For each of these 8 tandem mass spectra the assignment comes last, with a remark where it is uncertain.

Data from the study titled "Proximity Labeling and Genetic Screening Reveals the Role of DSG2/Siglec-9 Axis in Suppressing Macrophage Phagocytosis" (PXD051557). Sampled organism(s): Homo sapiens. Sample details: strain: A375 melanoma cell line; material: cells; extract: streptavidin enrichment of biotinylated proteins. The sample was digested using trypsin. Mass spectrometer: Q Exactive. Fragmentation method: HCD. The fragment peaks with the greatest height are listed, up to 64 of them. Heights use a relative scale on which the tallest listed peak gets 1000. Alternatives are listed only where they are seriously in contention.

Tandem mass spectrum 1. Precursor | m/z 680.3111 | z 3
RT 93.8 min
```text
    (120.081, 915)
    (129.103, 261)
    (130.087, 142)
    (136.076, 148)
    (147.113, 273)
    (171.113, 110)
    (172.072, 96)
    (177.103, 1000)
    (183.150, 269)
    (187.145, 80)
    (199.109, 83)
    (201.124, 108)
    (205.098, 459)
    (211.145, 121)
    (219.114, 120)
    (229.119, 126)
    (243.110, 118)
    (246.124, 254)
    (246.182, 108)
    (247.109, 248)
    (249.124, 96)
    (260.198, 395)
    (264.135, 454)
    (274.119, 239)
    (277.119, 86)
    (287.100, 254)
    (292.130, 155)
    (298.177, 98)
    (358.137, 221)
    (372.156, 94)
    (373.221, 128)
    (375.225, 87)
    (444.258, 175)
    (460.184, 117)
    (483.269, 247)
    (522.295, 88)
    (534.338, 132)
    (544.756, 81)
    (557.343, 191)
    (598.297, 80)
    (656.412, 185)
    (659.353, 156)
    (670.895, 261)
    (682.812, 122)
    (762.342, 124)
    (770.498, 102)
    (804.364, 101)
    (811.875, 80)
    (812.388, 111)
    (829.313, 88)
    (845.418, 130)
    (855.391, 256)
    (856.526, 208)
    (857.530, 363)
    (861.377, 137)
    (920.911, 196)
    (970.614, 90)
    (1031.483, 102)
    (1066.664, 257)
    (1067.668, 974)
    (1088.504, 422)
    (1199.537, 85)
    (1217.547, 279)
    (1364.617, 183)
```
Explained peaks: {"483.269": "y5", "762.342": "y15²⁺", "811.875": "y16²⁺", "855.391": "y17²⁺", "920.911": "y18²⁺", "199.109": "b2", "171.113": "a2"}
Shortlist: {"TPMSVLQQAGGSMMDGPGPR with a sodium ion in place of a proton (+21.982 Da); the site is not settled": "tentative, 40%"}
Measured neutral mass: 2037.911 Da

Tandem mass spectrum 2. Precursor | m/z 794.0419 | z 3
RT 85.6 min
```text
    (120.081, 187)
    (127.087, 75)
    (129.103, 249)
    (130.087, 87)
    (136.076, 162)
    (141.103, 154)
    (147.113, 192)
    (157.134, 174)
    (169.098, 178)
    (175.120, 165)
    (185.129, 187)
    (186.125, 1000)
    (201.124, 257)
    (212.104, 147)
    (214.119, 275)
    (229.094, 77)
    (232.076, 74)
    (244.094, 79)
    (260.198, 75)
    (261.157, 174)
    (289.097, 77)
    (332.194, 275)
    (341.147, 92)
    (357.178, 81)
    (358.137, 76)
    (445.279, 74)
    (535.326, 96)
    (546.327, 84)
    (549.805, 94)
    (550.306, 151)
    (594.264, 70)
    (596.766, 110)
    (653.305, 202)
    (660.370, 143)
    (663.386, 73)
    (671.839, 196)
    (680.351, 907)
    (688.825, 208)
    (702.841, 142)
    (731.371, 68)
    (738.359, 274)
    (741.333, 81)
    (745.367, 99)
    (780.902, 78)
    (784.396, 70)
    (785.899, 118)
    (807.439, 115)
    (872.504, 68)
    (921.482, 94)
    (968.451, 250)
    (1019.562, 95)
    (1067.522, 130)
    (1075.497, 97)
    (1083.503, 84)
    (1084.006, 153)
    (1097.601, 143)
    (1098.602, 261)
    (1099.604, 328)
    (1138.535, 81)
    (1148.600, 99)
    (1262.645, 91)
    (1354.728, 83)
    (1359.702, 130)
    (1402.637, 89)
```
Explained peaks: {"147.113": "y1", "261.157": "y2", "332.194": "y3", "445.279": "y4", "546.327": "y5", "660.370": "y6", "807.439": "y7", "921.482": "y8", "1084.006": "y18²⁺", "214.119": "b2", "129.103": "y1-H2O", "130.087": "y1-NH3", "1075.497": "y18-NH3²⁺", "1083.503": "b9-H2O", "186.125": "a2", "358.137": "internal-NNE", "120.081": "imm(F)"}
Shortlist: {"NVNNEVHFFENN[Deamidated]NFNTIANK": "speculative, 25%", "NVNNEVHFFEN[Deamidated]NNFNTIANK": "speculative, 20%", "NVNNEVHFFENNNFNTIANK isolated at M+1": "speculative, 15%", "NVN[Deamidated]NEVHFFENNNFNTIANK": "speculative, 10%"}
Measured neutral mass: 2379.104 Da

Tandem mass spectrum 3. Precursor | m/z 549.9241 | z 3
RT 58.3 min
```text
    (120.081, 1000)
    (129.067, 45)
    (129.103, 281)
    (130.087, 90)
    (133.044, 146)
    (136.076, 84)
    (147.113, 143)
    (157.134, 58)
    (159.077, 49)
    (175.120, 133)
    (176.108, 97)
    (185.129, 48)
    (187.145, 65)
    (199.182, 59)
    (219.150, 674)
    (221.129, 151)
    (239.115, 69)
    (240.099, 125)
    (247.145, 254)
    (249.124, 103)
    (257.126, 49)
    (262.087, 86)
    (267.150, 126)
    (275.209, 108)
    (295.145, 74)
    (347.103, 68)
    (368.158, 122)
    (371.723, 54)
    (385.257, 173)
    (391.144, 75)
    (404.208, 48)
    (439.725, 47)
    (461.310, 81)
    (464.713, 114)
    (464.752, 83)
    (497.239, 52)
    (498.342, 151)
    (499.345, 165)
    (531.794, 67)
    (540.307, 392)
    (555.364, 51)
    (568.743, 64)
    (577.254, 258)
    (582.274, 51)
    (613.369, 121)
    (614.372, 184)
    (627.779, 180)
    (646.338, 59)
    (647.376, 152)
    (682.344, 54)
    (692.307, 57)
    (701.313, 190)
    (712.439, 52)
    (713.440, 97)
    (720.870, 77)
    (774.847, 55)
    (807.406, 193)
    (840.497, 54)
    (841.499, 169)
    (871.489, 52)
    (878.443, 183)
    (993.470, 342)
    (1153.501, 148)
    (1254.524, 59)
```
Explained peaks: {"147.113": "y1", "275.209": "y2", "461.310": "y4", "647.376": "y6", "807.406": "y7", "404.208": "y7²⁺", "878.443": "y8", "439.725": "y8²⁺", "993.470": "y9", "497.239": "y9²⁺", "1153.501": "y10", "577.254": "y10²⁺", "627.779": "y11²⁺", "701.313": "y12²⁺", "774.847": "y13²⁺", "247.145": "b2", "129.103": "y1-H2O", "130.087": "y1-NH3", "568.743": "y10-NH3²⁺", "692.307": "y12-H2O²⁺", "219.150": "a2", "221.129": "internal-FT-CO", "249.124": "internal-FT", "262.087": "internal-TC[Carbamidomethyl]", "267.150": "internal-FF-CO", "295.145": "internal-FF", "347.103": "internal-C[Carbamidomethyl]N[Deamidated]A", "120.081": "imm(F)", "133.044": "imm(C(cam))"}
Shortlist: {"VFFTC[Carbamidomethyl]N[Deamidated]AC[Carbamidomethyl]GESVKK": "firm, 99%"}
Elemental formula: C71H110N18O23S2 | Backbone bonds with an ion: 11 of 13 | Taxon: Homo sapiens | Measured neutral mass: 1646.750 Da | Residues the ladder does not order: G9-E10, S11-V12

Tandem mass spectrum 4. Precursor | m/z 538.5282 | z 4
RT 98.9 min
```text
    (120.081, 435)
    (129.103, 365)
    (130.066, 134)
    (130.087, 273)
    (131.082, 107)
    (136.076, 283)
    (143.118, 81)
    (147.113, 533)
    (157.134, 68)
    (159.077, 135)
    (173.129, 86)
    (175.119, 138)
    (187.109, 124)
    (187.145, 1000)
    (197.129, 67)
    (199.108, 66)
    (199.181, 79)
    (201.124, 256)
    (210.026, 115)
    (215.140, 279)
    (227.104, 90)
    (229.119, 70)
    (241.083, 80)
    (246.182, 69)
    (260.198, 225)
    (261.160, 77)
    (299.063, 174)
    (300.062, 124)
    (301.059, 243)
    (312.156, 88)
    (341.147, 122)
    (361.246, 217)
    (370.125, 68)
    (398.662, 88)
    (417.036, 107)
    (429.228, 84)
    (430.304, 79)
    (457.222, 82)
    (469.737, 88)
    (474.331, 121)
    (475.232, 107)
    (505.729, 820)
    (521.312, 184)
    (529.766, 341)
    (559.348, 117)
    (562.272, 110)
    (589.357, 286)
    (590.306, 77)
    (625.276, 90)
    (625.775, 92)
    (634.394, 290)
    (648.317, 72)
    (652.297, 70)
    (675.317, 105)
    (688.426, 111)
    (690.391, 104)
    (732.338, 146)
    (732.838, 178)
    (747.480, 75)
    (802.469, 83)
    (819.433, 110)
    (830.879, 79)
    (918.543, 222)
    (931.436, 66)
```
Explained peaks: {"147.113": "y1", "260.198": "y2", "361.246": "y3", "474.331": "y4", "589.357": "y5", "688.426": "y6", "802.469": "y7", "215.140": "b2", "129.103": "y1-H2O", "130.087": "y1-NH3", "197.129": "b2-H2O", "187.145": "a2", "341.147": "internal-PEN"}
Shortlist: {"TILSNQTVDIPENVDITLK, carrying a calcium ion in place of two protons (+37.947 Da) at an undetermined site": "tentative, 40%"}
Measured neutral mass: 2150.084 Da

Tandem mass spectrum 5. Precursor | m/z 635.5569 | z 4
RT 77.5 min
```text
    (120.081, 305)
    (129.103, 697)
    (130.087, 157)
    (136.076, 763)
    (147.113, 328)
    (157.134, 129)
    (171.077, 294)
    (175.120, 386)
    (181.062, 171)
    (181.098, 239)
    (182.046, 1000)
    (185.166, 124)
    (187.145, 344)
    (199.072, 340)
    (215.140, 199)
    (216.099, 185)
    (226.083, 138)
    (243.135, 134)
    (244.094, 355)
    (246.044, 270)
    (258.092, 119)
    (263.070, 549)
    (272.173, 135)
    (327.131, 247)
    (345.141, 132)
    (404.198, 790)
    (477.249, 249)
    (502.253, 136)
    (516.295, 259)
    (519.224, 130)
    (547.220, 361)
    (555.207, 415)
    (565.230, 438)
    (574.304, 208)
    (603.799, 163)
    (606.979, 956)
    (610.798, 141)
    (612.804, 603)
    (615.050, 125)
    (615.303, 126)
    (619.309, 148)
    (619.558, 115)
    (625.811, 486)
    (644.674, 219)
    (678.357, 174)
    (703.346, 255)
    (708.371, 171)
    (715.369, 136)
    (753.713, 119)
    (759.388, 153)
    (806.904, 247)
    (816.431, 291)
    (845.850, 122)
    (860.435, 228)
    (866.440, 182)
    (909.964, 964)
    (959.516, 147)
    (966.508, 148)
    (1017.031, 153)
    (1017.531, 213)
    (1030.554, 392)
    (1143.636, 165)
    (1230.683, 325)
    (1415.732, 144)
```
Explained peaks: {"147.113": "y1", "404.198": "y3", "574.304": "y5", "703.346": "y6", "816.431": "y7", "477.249": "y8²⁺", "909.964": "y16²⁺", "606.979": "y16³⁺", "966.508": "y17²⁺", "644.674": "y17³⁺", "1017.031": "y18²⁺", "678.357": "y18³⁺", "759.388": "y20³⁺", "263.070": "b2", "129.103": "y1-H2O", "130.087": "y1-NH3", "199.072": "b2-CH4SO", "619.309": "parent-CH4SO⁴⁺", "327.131": "internal-NET-H2O", "345.141": "internal-NET", "619.558": "parent-CH4SO⁴⁺ iso1", "1017.531": "y18²⁺ iso1"}
Shortlist: {"DM[Oxidation]NETLPGERPDTIHLEGLPC[Carbamidomethyl]K isolated at M+1": "good, 90%"}
Elemental formula: C106H172N30O38S2 | Backbone bonds with an ion: 10 of 21 | Taxon: Homo sapiens | Measured neutral mass: 2538.198 Da (M+1 peak) | Residues the ladder does not order: D1-M2, N3-E4, P7-I14, G18-L19, P20-C21

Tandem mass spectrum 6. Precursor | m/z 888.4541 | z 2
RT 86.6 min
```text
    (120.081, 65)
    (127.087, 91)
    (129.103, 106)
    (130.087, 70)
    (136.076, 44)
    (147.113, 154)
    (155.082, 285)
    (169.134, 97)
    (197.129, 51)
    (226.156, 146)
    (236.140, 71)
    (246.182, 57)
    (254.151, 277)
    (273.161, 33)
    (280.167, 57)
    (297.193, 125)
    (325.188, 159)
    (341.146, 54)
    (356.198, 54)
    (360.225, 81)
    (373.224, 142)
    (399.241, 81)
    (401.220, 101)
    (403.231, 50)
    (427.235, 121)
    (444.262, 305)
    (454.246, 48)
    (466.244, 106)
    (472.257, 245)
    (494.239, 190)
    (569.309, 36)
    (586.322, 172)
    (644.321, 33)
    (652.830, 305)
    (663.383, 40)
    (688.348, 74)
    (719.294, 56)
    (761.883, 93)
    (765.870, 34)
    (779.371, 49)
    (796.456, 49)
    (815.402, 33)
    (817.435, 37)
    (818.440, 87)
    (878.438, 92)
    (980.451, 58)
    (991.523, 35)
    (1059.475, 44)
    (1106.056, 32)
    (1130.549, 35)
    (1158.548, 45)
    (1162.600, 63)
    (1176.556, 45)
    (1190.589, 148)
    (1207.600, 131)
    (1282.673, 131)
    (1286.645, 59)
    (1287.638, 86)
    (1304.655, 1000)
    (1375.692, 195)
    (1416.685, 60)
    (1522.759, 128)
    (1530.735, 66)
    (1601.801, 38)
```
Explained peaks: {"147.113": "y1", "246.182": "y2", "360.225": "y3", "586.322": "y5", "796.456": "y7", "1207.600": "y10", "1304.655": "y11", "652.830": "y11²⁺", "1375.692": "y12", "688.348": "y12²⁺", "1522.759": "y13", "761.883": "y13²⁺", "155.082": "b2", "254.151": "b3", "401.220": "b4", "472.257": "b5", "569.309": "b6", "980.451": "b9", "1190.589": "b11", "1287.638": "b12", "1416.685": "b13", "1530.735": "b14", "129.103": "y1-H2O", "130.087": "y1-NH3", "1286.645": "y11-H2O", "644.321": "y11-NH3²⁺", "236.140": "b3-H2O", "454.246": "b5-H2O", "127.087": "a2", "226.156": "a3", "373.224": "a4", "444.262": "a5", "1162.600": "a11", "169.134": "internal-PV-CO", "197.129": "internal-PV", "341.146": "internal-PEN", "120.081": "imm(F)", "136.076": "imm(Y)"}
Shortlist: {"GPVFAPPYEPLPENVK with a sodium ion in place of a proton (+21.982 Da) (unlocalised)": "good, 90%"}
Taxon: Homo sapiens | Measured neutral mass: 1774.894 Da

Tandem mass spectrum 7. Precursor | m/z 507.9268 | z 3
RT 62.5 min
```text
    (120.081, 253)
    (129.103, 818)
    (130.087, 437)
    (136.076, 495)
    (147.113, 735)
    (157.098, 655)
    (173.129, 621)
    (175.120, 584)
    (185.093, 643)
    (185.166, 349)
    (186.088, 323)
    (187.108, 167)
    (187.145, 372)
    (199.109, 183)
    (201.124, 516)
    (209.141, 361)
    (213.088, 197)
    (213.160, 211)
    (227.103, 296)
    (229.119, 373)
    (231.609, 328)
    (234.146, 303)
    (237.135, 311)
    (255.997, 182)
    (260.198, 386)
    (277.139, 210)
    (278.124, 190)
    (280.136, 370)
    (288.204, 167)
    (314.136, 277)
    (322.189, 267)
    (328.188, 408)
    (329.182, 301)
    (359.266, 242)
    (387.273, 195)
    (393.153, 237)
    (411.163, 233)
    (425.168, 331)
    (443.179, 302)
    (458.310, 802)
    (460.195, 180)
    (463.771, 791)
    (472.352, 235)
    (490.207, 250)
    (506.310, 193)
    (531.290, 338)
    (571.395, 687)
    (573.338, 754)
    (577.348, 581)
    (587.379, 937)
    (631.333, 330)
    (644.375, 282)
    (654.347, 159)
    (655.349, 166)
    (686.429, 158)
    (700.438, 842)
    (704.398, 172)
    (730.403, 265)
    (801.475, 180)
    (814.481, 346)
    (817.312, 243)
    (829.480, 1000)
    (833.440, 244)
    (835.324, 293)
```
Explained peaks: {"147.113": "y1", "260.198": "y2", "359.266": "y3", "472.352": "y4", "587.379": "y5", "801.475": "y7", "411.163": "b4", "835.324": "b8", "129.103": "y1-H2O", "130.087": "y1-NH3", "393.153": "b4-H2O", "490.207": "b5-H2O", "817.312": "b8-H2O"}
Shortlist: {"EGHSPPDDVDIVIK isolated at M+1": "firm, 99%"}
Elemental formula: C66H105N17O24 | Backbone bonds with an ion: 8 of 13 | Taxon: Homo sapiens | Measured neutral mass: 1520.759 Da (M+1 peak) | Residues the ladder does not order: E1-S4, P5-D7

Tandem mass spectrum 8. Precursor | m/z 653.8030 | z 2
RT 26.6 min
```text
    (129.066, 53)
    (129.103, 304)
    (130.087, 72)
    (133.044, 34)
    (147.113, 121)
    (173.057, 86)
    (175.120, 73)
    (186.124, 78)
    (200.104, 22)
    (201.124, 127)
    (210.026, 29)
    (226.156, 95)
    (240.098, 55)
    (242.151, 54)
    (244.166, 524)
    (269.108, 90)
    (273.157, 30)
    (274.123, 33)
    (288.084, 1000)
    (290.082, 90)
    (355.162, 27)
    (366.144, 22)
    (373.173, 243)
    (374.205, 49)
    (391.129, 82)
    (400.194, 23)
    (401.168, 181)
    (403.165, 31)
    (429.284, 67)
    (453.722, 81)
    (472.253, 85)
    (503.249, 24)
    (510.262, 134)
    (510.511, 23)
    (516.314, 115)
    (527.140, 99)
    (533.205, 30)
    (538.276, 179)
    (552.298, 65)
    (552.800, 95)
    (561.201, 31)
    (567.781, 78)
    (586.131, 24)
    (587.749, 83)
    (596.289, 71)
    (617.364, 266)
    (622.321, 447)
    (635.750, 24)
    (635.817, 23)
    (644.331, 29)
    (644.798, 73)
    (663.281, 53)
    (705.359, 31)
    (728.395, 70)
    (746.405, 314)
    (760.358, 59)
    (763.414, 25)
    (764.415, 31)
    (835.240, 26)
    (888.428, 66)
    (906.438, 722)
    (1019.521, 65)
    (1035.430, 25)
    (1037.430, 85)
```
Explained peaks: {"147.113": "y1", "244.166": "y2", "429.284": "y4", "516.314": "y5", "617.364": "y6", "746.405": "y7", "906.438": "y8", "453.722": "y8²⁺", "1019.521": "y9", "510.262": "y9²⁺", "567.781": "y10²⁺", "596.289": "y11²⁺", "173.057": "b2", "288.084": "b3", "401.168": "b4", "561.201": "b5", "129.103": "y1-H2O", "130.087": "y1-NH3", "226.156": "y2-H2O", "728.395": "y7-H2O", "888.428": "y8-H2O", "373.173": "a4", "533.205": "a5", "644.798": "parent-H2O²⁺", "186.124": "internal-GK", "273.157": "internal-SGK", "274.123": "internal-IC[Carbamidomethyl]", "290.082": "internal-C[Carbamidomethyl]E", "374.205": "internal-TSGK", "391.129": "internal-C[Carbamidomethyl]ET", "403.165": "internal-IC[Carbamidomethyl]E", "133.044": "imm(C(cam))"}
Shortlist: {"N[Deamidated]GDIC[Carbamidomethyl]ETSGKPK": "firm, 99%"}
Elemental formula: C52H87N15O22S | Backbone bonds with an ion: 10 of 11 | Taxon: Homo sapiens | Measured neutral mass: 1305.591 Da | Residues the ladder does not order: G9-K10